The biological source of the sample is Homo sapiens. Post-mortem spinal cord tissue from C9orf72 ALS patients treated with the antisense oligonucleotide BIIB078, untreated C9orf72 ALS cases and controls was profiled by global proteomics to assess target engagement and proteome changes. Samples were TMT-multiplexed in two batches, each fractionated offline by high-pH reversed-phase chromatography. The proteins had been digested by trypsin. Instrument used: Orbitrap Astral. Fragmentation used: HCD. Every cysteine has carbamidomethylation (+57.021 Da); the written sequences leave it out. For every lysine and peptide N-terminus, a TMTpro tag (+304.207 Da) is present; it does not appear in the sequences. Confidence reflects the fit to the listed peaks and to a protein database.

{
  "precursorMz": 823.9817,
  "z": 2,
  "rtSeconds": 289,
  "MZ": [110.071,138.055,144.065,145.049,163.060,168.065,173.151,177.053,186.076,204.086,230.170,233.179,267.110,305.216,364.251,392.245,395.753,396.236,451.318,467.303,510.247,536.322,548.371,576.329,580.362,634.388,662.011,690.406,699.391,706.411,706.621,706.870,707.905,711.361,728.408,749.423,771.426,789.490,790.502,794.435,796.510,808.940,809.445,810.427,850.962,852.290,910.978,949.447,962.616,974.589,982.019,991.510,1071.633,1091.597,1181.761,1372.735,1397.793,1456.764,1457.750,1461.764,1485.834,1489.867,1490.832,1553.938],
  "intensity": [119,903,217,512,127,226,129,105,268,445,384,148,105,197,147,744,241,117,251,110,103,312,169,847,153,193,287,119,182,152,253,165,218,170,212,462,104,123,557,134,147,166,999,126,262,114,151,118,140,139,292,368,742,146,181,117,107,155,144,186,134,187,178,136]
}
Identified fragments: 451.32 is y1+ +K; 580.36 is y2+ +E; 790.50 is y4+ +PL; 974.59 is y6+ +PS; 1071.63 is y7+ +P; 536.32 is y7++; 392.25 is b1+ +S; 576.33 is b3+ +PS; 364.25 is a1+; 305.22 is tag ion
Possible identities:
1) SPSPPSPLEK | near certain, 99%
Mods: only the fixed ones
Mass error: -2.9 ppm
Bonds covered: 6 of 9
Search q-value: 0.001
From protein: Microtubule-associated protein 1B (MAP1B, P46821)
Residues: 1260-1269
Specificity: one end was not made by the enzyme
Order not shown by the fragments: P2-S3, P5-S6, P7-L8